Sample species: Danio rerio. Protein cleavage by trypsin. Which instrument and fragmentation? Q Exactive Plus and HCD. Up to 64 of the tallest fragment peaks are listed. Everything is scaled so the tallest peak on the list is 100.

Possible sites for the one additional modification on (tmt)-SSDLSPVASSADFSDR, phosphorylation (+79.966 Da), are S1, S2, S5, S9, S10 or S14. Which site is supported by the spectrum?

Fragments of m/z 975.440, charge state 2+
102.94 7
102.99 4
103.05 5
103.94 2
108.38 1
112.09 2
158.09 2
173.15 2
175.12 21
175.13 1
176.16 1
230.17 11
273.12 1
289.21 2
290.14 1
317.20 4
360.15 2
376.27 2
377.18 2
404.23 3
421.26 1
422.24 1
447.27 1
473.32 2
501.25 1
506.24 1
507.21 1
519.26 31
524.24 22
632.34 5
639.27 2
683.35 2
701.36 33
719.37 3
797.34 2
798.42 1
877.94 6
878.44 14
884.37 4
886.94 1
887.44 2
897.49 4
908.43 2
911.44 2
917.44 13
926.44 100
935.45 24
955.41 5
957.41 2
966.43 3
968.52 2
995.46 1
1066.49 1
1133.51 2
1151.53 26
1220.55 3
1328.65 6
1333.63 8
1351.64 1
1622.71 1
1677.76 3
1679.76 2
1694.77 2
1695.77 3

Agreement with b2 at 404.23, b3 at 519.26 and b4 at 632.34 is found for S5 but not for S2. Take b1 at 317.20, b3 at 519.26 and b4 at 632.34: this evidence fits S5 and not S1. With the modification on S5 there is a fit to y8 at 884.37, y9 at 955.41 and y11 at 1151.53; with it on S9 there is not. With the modification at S5, the peptide reads (tmt)-SSDLS(ph)PVASSADFSDR.

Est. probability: 99%
Peak annotations:
imm R-17: 112.09
y1-17: 158.09
y1: 175.12
intact tag: 230.17
y2-17: 273.12
a1: 289.21
y2: 290.14
b1: 317.20
y3-17: 360.15
y3: 377.18
b2: 404.23
b3-18: 501.25
y4-18: 506.24
y4-17: 507.21
b3: 519.26
y4: 524.24
b4: 632.34
y5: 639.27
b5-98: 701.36
y7: 797.34
b6-98: 798.42
y8: 884.37
b7-98: 897.49
prec-98^2+: 926.44
y9: 955.41
prec-18^2+: 966.43
b8-98: 968.52
b7: 995.46
b8: 1066.49
y11-18: 1133.51
y11: 1151.53
y12-98: 1220.55
b12-98: 1328.65
y13-98: 1333.63
b15-98: 1677.76